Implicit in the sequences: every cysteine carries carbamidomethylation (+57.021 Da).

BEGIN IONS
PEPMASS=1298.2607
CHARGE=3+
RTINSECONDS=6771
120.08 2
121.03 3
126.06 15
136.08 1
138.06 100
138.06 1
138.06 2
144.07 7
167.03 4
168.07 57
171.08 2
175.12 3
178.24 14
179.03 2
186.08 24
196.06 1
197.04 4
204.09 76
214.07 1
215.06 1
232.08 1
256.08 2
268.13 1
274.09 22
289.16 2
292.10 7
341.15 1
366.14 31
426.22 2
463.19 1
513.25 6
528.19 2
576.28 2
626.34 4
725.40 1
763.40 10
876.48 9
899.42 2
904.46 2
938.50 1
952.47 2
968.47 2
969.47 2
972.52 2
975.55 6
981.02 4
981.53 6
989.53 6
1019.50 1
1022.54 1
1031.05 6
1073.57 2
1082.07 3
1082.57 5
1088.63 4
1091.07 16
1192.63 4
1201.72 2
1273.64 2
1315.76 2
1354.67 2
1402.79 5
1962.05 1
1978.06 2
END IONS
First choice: NSFN(+1913.68)ISNLLVLHLSHNR via the M+1 peak [probable]
Modifications: an N-glycan of composition HexNAc4Hex5NeuAc1 on N4 | Formula: C160H259N33O78 | Share of listed intensity explained: 81% | Cleavages seen: 13 of 16 | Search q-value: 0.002 | Taxon: Homo sapiens | Order taken from the database: N1-N4
Matched peaks:
| m/z | ion |
|---|---|
| 120.08 | immonium F |
| 138.06 | oxonium HexNAc fragment |
| 144.07 | oxonium HexNAc fragment |
| 168.07 | oxonium HexNAc-2H2O |
| 175.12 | y1 |
| 186.08 | oxonium HexNAc-H2O |
| 204.09 | oxonium HexNAc |
| 274.09 | oxonium NeuAc-H2O |
| 289.16 | y2 |
| 292.10 | oxonium NeuAc |
| 366.14 | oxonium HexHexNAc |
| 426.22 | y3 |
| 463.19 | b4 |
| 513.25 | y4 |
| 528.19 | oxonium Hex2HexNAc |
| 576.28 | b5 |
| 626.34 | y5 |
| 763.40 | y6 |
| 876.48 | y7 |
| 975.55 | y8 |
| 989.53 | Y0++ |
| 1088.63 | y9 |
| 1091.07 | Y1++ |
| 1192.63 | Y2++ |
| 1201.72 | y10 |
| 1273.64 | Y3++ |
| 1315.76 | y11 |
| 1354.67 | Y4++ |
| 1402.79 | y12 |
| 1978.06 | Y0 |

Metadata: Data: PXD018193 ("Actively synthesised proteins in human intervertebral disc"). The sample was prepared from Homo sapiens. Recorded for this sample: material: annulus fibrosus; clinical group: adolescent idiopathic scoliosis (young, non-degenerated); treatment: ex vivo explant culture with heavy arginine and lysine in hypoxia (1% oxygen); time: 7 days; medium: arginine- and lysine-free alpha-MEM with 10% dialysed FBS, Arg6 and Lys4. Cleaved with trypsin. Data were collected with HCD fragmentation on Orbitrap Fusion Lumos.